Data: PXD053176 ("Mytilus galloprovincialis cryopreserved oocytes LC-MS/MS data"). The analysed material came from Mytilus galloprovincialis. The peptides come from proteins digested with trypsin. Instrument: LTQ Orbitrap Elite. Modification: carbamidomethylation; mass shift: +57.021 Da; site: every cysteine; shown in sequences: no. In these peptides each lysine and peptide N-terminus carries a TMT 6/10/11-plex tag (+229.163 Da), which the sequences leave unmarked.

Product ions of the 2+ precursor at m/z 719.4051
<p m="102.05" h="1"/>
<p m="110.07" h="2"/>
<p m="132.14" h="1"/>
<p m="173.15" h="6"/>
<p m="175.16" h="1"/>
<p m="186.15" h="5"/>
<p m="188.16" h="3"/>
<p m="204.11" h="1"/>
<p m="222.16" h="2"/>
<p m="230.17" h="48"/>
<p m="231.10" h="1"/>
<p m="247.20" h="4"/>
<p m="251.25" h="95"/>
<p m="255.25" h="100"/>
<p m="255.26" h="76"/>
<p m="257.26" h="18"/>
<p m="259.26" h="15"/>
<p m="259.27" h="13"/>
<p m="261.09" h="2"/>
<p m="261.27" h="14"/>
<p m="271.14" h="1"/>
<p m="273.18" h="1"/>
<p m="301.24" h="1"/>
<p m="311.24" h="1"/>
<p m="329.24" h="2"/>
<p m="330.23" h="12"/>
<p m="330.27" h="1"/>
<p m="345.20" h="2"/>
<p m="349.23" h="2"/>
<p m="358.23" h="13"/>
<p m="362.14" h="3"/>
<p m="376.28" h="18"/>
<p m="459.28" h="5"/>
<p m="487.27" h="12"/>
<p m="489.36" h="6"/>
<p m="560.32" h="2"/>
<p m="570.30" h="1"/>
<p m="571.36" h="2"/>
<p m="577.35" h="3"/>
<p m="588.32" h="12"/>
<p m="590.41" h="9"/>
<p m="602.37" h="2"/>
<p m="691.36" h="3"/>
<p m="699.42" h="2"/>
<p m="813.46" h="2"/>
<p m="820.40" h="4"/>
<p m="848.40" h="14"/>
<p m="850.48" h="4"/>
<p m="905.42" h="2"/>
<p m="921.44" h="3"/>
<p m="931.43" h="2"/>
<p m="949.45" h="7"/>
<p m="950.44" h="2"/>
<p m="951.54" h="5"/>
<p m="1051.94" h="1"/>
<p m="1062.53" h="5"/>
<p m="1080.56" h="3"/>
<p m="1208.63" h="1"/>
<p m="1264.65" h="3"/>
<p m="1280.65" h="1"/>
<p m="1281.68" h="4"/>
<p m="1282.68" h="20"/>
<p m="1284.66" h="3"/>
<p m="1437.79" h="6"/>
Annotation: y1 +K = 376.28 | y2 +I = 489.36 | y3 +T = 590.41 | y5 +ME = 850.48 | y6 +T = 951.54 | b1 +Q = 358.23 | b2 +E = 487.27 | b3 +T = 588.32 | b5 +ME = 848.40 | b6 +T = 949.45 | b7 +I = 1062.53 | b3-H2O = 570.30 | b6-H2O = 931.43 | a1 = 330.23 | a2 = 459.28 | a3 = 560.32 | a5 = 820.40 | int(ETM) = 362.14 | immonium E = 102.05 | tag ion = 230.17
Likeliest peptide: QETMETIK
Probability: 0.99
Modifications: only the fixed ones | Formula: C56[13C]8H110N12[15N]2O20S | Precursor mass error: +0.4 ppm | Explained intensity: 30% | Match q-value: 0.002 | Protein: Metalloendopeptidase (MGAL_10B063362, A0A8B6FLJ4) | Position in protein: 111-118 | Species: Mytilus galloprovincialis